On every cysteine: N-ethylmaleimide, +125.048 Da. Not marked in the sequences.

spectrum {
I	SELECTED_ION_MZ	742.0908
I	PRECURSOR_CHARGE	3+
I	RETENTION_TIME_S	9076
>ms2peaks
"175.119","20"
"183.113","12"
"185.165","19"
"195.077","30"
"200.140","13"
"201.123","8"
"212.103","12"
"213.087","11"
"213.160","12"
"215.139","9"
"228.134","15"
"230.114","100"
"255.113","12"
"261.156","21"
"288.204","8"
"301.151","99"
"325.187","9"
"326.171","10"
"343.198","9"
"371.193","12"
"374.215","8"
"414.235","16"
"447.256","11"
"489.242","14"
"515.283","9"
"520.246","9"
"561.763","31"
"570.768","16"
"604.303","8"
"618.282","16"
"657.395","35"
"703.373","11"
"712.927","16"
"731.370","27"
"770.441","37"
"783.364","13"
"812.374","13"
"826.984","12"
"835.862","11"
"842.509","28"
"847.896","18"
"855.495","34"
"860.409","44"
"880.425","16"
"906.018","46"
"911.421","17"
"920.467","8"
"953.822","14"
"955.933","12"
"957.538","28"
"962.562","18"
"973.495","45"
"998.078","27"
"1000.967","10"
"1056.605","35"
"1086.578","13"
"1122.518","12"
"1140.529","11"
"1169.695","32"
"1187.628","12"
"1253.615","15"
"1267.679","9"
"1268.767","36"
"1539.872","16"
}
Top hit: TQALTGLN(+0.98)GVVIVDGKPISVNK
ID confidence: confident, 99%
Not ruled out: none
Precursor mass error: +1.4 ppm; Backbone bonds with an ion: 15 of 21; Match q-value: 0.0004; Taxon: Drosophila melanogaster; Precursor neutral mass: 2223.251 Da; Residues whose order the peaks leave open: T1-Q2, G9-V10, G15-K16, P17-I18, S19-V20, N21-K22
Peak annotations: IS-H2O internal 183.113; VI-CO internal 185.165; IS internal 201.123; b2-H2O 212.103; b2-NH3 213.087; VI internal 213.160; LT internal 215.139; b2 230.114; y2 261.156; b3 301.151; y3-NH3 343.198; N(+0.98)GVV internal 371.193; b4 414.235; y4 447.256; b5 515.283; y6 657.395; y14++ 712.927; y15++ 770.441; y16++ 826.984; y8 842.509; y17++ 855.495; y18++ 906.018; y9 957.538; y19++ 962.562; y20++ 998.078; y10 1056.605; y11 1169.695; y12 1268.767; y15 1539.872

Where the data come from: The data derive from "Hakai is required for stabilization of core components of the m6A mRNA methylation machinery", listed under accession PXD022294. The sample was obtained from Drosophila melanogaster. Conditions of this sample: strain: S2R+; material: cells; genotype: control knockdown (lacZ dsRNA). Digestion: trypsin. The mass spectrometer used was Q Exactive Plus, with HCD as the fragmentation method.